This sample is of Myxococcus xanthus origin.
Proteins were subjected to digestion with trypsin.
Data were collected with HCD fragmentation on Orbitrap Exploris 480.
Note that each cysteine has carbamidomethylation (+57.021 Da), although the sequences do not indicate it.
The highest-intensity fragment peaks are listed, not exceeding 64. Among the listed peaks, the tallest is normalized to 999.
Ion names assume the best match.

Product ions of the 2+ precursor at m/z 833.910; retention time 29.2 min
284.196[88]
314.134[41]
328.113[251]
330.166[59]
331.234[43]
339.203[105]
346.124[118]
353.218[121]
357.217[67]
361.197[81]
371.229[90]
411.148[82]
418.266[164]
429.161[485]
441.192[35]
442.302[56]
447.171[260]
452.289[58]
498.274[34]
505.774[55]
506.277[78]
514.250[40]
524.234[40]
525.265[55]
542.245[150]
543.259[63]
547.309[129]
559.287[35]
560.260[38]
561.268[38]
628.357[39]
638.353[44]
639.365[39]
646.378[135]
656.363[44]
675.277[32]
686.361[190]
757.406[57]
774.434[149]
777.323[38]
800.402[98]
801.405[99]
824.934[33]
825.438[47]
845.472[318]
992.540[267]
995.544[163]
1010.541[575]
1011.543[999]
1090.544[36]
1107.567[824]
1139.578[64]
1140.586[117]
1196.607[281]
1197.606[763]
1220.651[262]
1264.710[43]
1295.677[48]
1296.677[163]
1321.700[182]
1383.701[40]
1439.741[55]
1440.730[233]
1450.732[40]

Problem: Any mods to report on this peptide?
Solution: No, none.

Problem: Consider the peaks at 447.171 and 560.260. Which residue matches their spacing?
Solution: Between the peaks lies a gap of 113.089, matching leucine or isoleucine (L/I), for which the residue mass is 113.084.

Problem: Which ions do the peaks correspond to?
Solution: {"y3": 331.234, "y4": 418.266, "y5": 547.309, "y6": 646.378, "y7": 774.434, "y8": 845.472, "y9": 992.540, "y10": 1107.567, "y11": 1220.651, "y12": 1321.700, "y13": 1450.732, "b3": 346.124, "b4": 447.171, "b5": 560.260, "b6": 675.277, "y7-NH3": 757.406, "y10-NH3": 1090.544, "b3-H2O": 328.113, "b4-H2O": 429.161, "b5-H2O": 542.245, "int. TID": 330.166}

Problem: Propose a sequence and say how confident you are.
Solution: DTETIDFAQVESLAK (firm, 99%)
Probably co-isolated: LLGSVGEPINPEVWR (2+, m/z 833.45): b3 284.196, y2 361.197, b4 371.229, b7 656.363, y5 686.361, y6 800.402, y8 1010.541, y9 1139.578, y10 1196.607, y11 1295.677